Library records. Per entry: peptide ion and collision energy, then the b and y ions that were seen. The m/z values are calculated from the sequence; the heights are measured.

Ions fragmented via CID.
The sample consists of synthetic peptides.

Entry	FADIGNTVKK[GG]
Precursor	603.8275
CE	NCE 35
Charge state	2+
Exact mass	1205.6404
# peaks
219.113 0.100 [b(2)]
261.156 0.200 [y(1)]
334.140 0.540 [b(3)]
389.251 0.250 [y(2)]
437.261 0.020 [y(7)^2]
447.224 0.120 [b(4)]
488.319 0.190 [y(3)]
494.775 0.190 [y(8)^2]
504.245 0.100 [b(5)]
530.293 0.050 [y(9)^2]
589.367 0.150 [y(4)]
618.288 0.040 [b(6)]
703.410 0.260 [y(5)]
719.336 0.050 [b(7)]
760.431 1.000 [y(6)]
818.404 0.130 [b(8)]
873.515 0.210 [y(7)]
946.499 0.080 [b(9)]
988.542 0.190 [y(8)]
1059.579 0.020 [y(9)]
//

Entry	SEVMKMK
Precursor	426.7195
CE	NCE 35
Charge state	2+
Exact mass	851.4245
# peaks
147.113 0.040 [y(1)]
217.082 0.500 [b(2)]
278.153 0.070 [y(2)]
288.147 0.010 [b(5)^2]
316.150 0.130 [b(3)]
318.682 0.100 [y(5)^2]
383.204 0.060 [y(6)^2]
406.248 0.090 [y(3)]
447.191 0.030 [b(4)]
537.289 0.420 [y(4)]
575.286 0.030 [b(5)]
636.357 1.000 [y(5)]
706.326 0.100 [b(6)]
765.400 0.010 [y(6)]
//

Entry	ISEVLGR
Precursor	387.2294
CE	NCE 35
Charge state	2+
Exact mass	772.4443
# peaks
175.119 0.120 [y(1)]
201.123 0.420 [b(2)]
232.140 0.240 [y(2)]
287.171 0.030 [y(5)^2]
330.166 0.130 [b(3)]
345.224 0.310 [y(3)]
429.234 0.160 [b(4)]
444.293 0.330 [y(4)]
542.318 0.090 [b(5)]
573.336 1.000 [y(5)]
599.340 0.010 [b(6)]
660.367 0.420 [y(6)]
//

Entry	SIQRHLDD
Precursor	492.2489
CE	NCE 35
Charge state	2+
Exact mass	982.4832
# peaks
201.123 0.108 [b(2)]
249.072 0.097 [y(2)]
311.675 0.097 [b(5)^2]
329.182 0.075 [b(3)]
362.156 0.118 [y(3)]
368.217 0.979 [b(6)^2]
392.191 0.290 [y(6)^2]
425.730 1.000 [b(7)^2]
448.733 0.086 [y(7)^2]
485.283 0.237 [b(4)]
499.215 0.065 [y(4)]
622.342 0.548 [b(5)]
655.316 0.108 [y(5)]
735.426 0.269 [b(6)]
783.374 0.495 [y(6)]
850.453 0.032 [b(7)]
//

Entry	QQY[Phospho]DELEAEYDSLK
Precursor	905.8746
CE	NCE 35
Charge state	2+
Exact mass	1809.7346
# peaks
257.124 0.020 [b(2)]
347.229 0.050 [y(3)]
462.256 0.160 [y(4)]
500.154 0.020 [b(3)]
598.788 0.030 [y(10)^2]
625.319 0.460 [y(5)]
744.224 0.050 [b(5)]
754.362 0.450 [y(6)]
777.816 0.070 [y(12)^2]
825.399 1.000 [y(7)]
841.845 0.200 [y(13)^2]
857.308 0.220 [b(6)]
954.441 0.520 [y(8)]
986.350 0.050 [b(7)]
1057.387 0.070 [b(8)]
1067.526 0.330 [y(9)]
1186.430 0.040 [b(9)]
1196.568 0.090 [y(10)]
1311.595 0.090 [y(11)]
1349.493 0.010 [b(10)]
1464.520 0.020 [b(11)]
1554.625 0.090 [y(12)]
//

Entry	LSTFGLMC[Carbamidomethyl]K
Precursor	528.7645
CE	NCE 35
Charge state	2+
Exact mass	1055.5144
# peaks
201.123 0.219 [b(2)]
307.143 0.188 [y(2)]
378.183 0.031 [y(6)^2]
428.706 0.469 [y(7)^2]
438.184 0.344 [y(3)]
449.239 0.125 [b(4)]
472.222 0.062 [y(8)^2]
506.261 0.219 [b(5)]
551.268 0.188 [y(4)]
608.289 0.875 [y(5)]
619.345 0.094 [b(6)]
750.385 0.062 [b(7)]
755.358 0.562 [y(6)]
856.406 1.000 [y(7)]
910.416 0.125 [b(8)]
943.438 0.250 [y(8)]
//

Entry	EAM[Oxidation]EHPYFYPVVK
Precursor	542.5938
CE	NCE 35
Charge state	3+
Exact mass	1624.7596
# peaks
221.655 0.023 [y(4)^2]
303.186 0.047 [y(5)^2]
376.721 0.047 [y(6)^2]
442.302 0.209 [y(4)]
477.165 0.023 [b(4)]
506.779 0.233 [y(8)^2]
511.208 0.023 [b(8)^2]
575.308 0.186 [y(9)^2]
605.366 0.186 [y(5)]
639.830 1.000 [y(10)^2]
641.266 0.047 [b(10)^2]
713.347 0.186 [y(11)^2]
740.334 0.047 [b(12)^2]
752.434 0.116 [y(6)]
//